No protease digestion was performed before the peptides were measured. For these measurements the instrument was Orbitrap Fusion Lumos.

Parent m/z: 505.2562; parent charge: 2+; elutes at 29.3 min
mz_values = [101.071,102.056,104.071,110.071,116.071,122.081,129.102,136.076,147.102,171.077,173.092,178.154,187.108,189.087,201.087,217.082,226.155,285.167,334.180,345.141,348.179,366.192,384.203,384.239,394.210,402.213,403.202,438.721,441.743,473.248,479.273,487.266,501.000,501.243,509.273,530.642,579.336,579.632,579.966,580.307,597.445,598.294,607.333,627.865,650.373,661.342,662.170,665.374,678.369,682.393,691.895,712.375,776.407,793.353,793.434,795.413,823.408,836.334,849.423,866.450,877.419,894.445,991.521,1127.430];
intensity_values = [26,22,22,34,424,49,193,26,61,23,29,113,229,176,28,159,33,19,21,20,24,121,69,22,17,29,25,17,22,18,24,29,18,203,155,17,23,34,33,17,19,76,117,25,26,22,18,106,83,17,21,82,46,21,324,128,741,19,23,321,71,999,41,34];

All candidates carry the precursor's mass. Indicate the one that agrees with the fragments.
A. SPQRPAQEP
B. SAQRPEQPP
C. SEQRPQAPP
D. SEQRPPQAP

Candidate D. Compare the matched b and y ions: 2 for A, 2 for B, 9 for C and 12 for D.

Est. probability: 99%
Peak identities: [(116.07, "y1"), (187.11, "y2"), (509.27, "y5"), (665.37, "y6"), (793.43, "y7"), (217.08, "b2"), (345.14, "b3"), (501.24, "b4"), (598.29, "b5"), (348.18, "b6 2+"), (823.41, "b7"), (894.45, "b8"), (394.21, "y4-H2O"), (776.41, "y7-NH3"), (403.20, "b7-H2O 2+"), (877.42, "b8-NH3"), (438.72, "b8-H2O 2+"), (189.09, "a2"), (473.25, "a4"), (795.41, "a7"), (866.45, "a8"), (285.17, "internal QR"), (479.27, "internal QRPP"), (101.07, "imm Q"), (102.06, "imm E")]